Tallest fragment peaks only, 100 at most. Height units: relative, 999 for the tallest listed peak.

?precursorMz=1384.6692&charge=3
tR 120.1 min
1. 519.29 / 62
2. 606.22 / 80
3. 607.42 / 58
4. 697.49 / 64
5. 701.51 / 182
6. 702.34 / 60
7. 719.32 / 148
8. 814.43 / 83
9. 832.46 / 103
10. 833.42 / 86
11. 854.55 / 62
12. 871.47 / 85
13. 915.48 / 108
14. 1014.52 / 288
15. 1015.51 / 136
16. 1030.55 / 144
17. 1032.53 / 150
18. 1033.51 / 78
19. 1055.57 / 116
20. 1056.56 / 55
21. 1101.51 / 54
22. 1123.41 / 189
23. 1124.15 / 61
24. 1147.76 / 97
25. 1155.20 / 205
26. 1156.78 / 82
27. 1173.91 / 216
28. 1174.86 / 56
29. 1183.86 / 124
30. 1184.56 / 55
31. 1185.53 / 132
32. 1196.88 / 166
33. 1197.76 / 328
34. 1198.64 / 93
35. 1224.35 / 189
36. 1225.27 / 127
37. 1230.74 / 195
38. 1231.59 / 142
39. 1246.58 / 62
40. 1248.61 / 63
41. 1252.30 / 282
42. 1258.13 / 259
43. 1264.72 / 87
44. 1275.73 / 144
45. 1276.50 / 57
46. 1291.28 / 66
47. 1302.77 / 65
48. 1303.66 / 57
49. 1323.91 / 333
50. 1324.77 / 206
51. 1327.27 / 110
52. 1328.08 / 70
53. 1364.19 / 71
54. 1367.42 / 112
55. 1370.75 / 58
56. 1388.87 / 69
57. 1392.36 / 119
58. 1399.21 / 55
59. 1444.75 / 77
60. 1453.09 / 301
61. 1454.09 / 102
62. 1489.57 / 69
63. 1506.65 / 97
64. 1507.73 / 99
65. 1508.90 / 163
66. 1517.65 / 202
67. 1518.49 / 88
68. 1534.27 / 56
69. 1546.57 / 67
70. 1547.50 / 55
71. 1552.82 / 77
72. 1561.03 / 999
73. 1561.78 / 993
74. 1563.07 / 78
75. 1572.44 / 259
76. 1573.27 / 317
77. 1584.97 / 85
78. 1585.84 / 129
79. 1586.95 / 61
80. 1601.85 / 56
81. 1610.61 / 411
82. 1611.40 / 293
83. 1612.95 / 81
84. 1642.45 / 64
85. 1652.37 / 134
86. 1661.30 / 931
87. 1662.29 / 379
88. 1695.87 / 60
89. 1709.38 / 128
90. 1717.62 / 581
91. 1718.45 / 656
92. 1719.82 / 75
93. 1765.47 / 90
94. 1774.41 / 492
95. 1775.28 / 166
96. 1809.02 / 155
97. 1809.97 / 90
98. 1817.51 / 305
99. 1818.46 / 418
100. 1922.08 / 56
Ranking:
1. YFAHSILTVSEEEWNTGETYTCVVAHEALPNRVTER [high]
Elemental formula: C183H275N49O60S
Calculated mass: 4150.9695 Da
Intensity explained: 32%
Taxon: Homo sapiens
Precursor neutral mass: 4150.986 Da
Order not fixed by the main ion series: Y1-H4, W14-N15, G17-H26, P30-R36
Fragment annotation: 1561.03: y27++; 1717.62: y30++; 1610.61: y28++; 1323.91: y23++; 1817.51: y32++; 1453.09: y25++; 1014.52: b9-H2O; 1173.91: y21++; 1517.65: y26++; 1123.41: y20++; 1032.53: b9; 719.32: b6; 1015.51: b9-H2O 13C; 1055.57: y9; 915.48: b8-H2O; 832.46: b7; 1507.73: b13 13C; 1506.65: b13; 871.47: y7; 1584.97: b28++; 814.43: b7-H2O; 606.22: b5; 1033.51: b9 13C; 1248.61: b11; 854.55: y7-NH3; 519.29: b4; 1184.56: y10; 1056.56: y9 13C

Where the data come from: The analysed material came from Homo sapiens. The sample: method: Orbitrap Fusion Lumos, trypsin digest, CID. The peptides come from proteins digested with trypsin. Which fragmentation method? CID. Low-resolution MS/MS; allow 0.5 m/z on fragment masses.